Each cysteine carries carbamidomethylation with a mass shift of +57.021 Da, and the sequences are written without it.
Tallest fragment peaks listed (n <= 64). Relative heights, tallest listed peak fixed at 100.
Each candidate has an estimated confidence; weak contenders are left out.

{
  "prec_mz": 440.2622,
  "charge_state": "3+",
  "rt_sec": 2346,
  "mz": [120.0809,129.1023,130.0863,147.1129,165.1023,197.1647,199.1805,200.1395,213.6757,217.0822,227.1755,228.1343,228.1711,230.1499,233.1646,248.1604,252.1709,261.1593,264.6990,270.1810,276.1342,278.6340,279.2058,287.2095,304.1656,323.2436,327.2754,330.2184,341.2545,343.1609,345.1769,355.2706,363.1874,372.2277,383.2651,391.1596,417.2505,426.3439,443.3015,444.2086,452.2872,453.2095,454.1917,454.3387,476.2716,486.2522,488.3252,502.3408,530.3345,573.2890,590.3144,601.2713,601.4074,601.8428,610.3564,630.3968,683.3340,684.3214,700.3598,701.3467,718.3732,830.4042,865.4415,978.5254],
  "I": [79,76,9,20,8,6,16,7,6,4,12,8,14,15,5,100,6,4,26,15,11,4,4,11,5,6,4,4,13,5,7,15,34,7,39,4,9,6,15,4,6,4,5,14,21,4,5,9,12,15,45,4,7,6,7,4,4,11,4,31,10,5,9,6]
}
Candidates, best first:
* VKLLFQNLDTK [near certain]
Chemical formula: C61H103N15O17
Theoretical neutral mass: 1317.7656 Da
Explained intensity: 73%
Cleavages seen: 10 of 10
Residues whose order the peaks leave open: none
Identified fragments:
Imm-F: 120.0809
y1-H2O: 129.1023
y1-NH3: 130.0863
y1: 147.1129
int LL-CO: 199.1805
int NL-CO: 200.1395
int DT: 217.0822
int LL: 227.1755
int NL: 228.1343
b2: 228.1711
y2-H2O: 230.1499
int LF-CO: 233.1646
y2: 248.1604
int LF: 261.1593
int FQ: 276.1342
b3-H2O: 323.2436
b3: 341.2545
int NLD: 343.1609
y3-H2O: 345.1769
int KLL: 355.2706
y3: 363.1874
a4: 426.3439
int NLDT: 444.2086
b4: 454.3387
y4: 476.2716
int KLLF: 502.3408
y5-NH3: 573.2890
y5: 590.3144
b5: 601.4074
y10-NH3++: 601.8428
y10++: 610.3564
y6-H2O: 700.3598
y6-NH3: 701.3467
y6: 718.3732
y7: 865.4415
y8: 978.5254

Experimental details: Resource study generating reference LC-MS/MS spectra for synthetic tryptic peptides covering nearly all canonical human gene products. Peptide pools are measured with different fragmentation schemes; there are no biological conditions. The sample: run type: standard. Fragmentation | HCD. No biological sample was used; the peptides were synthesised.